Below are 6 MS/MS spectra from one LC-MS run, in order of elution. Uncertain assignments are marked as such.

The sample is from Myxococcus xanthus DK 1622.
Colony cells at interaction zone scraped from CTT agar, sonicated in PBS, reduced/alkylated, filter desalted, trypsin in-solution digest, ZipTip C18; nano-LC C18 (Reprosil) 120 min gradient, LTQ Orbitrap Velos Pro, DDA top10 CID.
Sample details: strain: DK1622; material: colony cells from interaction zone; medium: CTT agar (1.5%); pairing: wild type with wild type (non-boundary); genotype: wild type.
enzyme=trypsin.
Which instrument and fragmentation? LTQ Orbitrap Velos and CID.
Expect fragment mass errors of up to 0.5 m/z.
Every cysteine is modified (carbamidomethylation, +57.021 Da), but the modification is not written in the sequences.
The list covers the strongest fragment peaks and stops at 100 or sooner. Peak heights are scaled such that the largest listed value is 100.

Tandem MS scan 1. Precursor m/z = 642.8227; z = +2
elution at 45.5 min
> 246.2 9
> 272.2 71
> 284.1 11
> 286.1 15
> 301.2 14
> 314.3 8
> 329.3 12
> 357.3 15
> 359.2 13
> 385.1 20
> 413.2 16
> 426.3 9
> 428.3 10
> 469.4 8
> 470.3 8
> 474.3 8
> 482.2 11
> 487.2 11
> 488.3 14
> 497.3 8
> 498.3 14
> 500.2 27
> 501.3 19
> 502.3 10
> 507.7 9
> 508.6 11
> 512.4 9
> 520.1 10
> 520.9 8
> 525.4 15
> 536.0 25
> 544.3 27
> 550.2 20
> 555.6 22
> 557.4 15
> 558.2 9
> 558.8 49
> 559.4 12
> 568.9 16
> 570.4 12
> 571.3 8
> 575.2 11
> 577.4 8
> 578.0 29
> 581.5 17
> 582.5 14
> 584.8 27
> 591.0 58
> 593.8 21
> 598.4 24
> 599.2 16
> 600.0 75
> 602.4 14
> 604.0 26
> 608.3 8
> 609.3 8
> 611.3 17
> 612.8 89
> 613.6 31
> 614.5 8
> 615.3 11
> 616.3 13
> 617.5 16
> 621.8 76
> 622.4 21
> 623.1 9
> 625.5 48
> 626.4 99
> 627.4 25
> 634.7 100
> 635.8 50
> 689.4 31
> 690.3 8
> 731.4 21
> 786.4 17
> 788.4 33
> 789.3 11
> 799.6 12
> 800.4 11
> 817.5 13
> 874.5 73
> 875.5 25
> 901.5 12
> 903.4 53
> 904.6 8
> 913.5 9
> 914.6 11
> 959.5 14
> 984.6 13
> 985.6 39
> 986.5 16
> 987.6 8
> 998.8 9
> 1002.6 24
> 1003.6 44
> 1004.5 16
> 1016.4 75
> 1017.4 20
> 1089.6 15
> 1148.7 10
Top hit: unassigned

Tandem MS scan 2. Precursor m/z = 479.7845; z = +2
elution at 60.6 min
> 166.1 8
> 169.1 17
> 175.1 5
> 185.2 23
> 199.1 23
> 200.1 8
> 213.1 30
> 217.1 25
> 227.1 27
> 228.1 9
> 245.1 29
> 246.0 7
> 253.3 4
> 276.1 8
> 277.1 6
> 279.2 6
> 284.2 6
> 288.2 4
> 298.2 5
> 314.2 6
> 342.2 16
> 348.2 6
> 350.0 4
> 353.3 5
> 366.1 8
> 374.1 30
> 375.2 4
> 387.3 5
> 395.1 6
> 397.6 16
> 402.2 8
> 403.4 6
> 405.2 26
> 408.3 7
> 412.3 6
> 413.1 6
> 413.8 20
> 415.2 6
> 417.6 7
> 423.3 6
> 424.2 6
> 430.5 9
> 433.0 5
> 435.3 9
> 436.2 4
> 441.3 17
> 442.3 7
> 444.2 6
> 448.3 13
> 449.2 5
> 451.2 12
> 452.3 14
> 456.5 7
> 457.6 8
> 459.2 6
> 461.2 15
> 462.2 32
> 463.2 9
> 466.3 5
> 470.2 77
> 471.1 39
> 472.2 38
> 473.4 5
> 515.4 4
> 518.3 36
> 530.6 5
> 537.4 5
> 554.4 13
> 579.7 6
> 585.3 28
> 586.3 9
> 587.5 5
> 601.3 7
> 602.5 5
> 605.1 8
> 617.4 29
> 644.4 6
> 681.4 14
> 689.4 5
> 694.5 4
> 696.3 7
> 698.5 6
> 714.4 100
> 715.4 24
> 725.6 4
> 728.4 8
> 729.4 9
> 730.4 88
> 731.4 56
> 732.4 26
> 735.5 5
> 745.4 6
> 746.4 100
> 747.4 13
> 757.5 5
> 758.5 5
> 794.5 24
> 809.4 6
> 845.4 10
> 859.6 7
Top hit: VLEVLETR - 0.98
Precursor error: +5.2 ppm
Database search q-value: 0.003
Protein match: Phosphoenolpyruvate kinase (MXAN_6823, Q1CXD3)
Peak identities: 175.1 (y1), 185.2 (a2), 213.1 (b2), 276.1 (y2), 314.2 (a3), 342.2 (b3), 405.2 (y3), 423.3 (b4-H2O), 430.5 (y7 2+), 441.3 (b4), 442.3 (b4 iso1), 518.3 (y4), 554.4 (b5), 617.4 (y5), 728.4 (y6-H2O), 729.4 (y6-NH3), 746.4 (y6), 747.4 (y6 iso1), 859.6 (y7)

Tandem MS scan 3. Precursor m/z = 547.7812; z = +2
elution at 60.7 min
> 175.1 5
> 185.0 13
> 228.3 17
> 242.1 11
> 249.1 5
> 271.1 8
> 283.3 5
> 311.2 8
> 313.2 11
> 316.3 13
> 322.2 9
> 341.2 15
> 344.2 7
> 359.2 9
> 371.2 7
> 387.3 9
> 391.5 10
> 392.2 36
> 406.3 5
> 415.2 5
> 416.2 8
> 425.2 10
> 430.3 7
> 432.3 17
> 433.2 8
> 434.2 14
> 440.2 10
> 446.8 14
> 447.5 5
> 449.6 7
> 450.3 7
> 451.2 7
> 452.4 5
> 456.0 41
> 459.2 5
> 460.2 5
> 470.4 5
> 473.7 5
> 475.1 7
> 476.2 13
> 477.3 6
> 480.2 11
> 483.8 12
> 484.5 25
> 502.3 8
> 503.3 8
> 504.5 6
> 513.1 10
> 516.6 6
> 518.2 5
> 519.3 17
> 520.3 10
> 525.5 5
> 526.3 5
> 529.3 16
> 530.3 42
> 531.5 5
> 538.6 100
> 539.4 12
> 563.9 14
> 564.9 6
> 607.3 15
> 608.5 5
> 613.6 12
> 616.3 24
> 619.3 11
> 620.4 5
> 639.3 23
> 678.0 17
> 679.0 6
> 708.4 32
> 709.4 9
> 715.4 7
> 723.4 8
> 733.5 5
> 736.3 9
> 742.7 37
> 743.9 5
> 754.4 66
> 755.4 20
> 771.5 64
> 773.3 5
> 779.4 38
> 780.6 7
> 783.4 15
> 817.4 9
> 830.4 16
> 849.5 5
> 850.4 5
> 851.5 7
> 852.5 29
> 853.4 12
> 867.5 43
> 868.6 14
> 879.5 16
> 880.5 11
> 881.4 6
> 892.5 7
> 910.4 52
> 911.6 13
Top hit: AGVIDTSEFR - 0.98
Precursor error: +6.8 ppm
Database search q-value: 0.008
Protein match: Elongation factor P (efp, Q1D0B7)
Peak identities: 175.1 (y1), 228.3 (b3), 313.2 (a4), 322.2 (y2), 341.2 (b4), 434.2 (y3-NH3 or y7 2+), 451.2 (y3), 483.8 (y8 2+), 639.3 (y5), 736.3 (y6-H2O), 754.4 (y6), 773.3 (b8), 849.5 (y7-H2O), 867.5 (y7), 868.6 (y7 iso1)

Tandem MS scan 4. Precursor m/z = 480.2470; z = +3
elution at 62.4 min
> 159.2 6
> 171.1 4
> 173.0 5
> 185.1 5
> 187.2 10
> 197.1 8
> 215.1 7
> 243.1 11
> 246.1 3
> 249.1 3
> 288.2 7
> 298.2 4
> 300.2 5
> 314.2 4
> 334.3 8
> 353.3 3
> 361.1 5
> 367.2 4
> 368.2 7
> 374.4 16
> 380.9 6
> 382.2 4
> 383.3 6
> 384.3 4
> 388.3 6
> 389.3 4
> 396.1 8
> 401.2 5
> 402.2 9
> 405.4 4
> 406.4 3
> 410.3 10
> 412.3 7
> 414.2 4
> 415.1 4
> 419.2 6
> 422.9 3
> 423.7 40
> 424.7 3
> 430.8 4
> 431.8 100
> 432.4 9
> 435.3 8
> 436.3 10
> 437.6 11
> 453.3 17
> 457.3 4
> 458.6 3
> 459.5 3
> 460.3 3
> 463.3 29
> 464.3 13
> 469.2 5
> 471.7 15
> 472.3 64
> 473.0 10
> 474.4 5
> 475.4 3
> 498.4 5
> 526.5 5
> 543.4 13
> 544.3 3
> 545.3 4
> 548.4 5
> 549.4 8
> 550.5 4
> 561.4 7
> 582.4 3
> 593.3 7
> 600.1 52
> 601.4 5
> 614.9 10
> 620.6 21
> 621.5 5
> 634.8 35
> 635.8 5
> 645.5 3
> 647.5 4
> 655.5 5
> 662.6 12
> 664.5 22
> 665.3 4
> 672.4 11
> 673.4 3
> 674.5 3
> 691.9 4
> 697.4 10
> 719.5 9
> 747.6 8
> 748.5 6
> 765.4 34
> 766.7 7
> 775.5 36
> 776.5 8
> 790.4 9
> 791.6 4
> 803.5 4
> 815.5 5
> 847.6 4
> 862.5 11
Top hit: not identified

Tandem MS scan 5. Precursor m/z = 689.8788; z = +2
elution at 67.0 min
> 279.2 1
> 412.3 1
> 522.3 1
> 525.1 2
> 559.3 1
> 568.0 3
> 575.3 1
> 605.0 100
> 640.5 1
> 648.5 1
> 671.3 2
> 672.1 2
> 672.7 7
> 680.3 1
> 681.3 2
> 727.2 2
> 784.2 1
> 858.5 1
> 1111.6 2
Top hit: unknown

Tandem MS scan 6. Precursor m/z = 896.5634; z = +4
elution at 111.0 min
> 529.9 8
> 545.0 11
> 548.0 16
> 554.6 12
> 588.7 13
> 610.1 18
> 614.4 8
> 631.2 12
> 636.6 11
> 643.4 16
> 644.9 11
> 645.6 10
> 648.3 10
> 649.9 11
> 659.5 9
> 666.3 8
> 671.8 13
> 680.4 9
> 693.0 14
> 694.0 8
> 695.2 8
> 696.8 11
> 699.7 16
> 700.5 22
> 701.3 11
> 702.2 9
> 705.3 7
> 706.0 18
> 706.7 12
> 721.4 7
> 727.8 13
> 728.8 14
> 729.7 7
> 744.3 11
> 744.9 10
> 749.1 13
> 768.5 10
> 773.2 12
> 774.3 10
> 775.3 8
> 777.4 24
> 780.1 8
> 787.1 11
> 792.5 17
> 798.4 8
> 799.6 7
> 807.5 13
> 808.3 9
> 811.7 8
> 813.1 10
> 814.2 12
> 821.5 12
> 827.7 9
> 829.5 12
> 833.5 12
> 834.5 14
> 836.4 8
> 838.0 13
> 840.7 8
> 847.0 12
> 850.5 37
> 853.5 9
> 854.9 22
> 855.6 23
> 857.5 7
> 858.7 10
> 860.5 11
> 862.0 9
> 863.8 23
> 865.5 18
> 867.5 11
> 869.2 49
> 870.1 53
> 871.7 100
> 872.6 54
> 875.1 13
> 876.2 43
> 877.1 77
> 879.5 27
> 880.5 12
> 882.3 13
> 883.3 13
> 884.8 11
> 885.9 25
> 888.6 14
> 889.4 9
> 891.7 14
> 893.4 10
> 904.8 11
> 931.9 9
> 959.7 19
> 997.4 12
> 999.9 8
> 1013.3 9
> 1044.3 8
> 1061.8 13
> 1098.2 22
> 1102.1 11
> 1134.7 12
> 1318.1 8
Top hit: no peptide assigned